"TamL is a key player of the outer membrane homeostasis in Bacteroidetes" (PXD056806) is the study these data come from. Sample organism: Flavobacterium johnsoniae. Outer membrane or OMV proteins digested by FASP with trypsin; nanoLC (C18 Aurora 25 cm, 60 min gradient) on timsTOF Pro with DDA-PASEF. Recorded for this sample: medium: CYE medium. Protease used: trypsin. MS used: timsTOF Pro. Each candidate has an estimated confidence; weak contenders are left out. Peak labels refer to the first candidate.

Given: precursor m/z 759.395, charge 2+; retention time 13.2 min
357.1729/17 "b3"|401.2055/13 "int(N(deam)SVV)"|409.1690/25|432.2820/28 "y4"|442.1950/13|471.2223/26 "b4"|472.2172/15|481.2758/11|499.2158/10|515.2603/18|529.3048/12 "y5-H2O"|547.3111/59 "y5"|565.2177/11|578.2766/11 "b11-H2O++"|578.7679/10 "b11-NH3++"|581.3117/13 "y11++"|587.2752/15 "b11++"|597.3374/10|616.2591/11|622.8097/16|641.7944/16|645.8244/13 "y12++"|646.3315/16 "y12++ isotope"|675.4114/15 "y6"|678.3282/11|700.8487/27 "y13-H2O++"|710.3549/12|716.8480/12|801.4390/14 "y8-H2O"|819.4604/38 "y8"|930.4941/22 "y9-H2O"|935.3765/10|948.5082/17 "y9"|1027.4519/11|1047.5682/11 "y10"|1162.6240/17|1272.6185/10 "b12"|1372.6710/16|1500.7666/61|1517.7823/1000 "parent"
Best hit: VQENVESGKN(deam)SVVK
Chance of being right: 0.99
Next best: -
Modifications: deamidation on N10; Calculated monoisotopic mass: 1516.7733 Da; Bond coverage: 10 of 13; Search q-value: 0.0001; Protein match: Small ribosomal subunit protein uS19 (rpsS, A5FMZ6); Location: 19-32; Organism: Flavobacterium johnsoniae; Precursor neutral mass: 1516.775 Da; Order not fixed by the main ion series: V1-Q2, S7-G8, V13-K14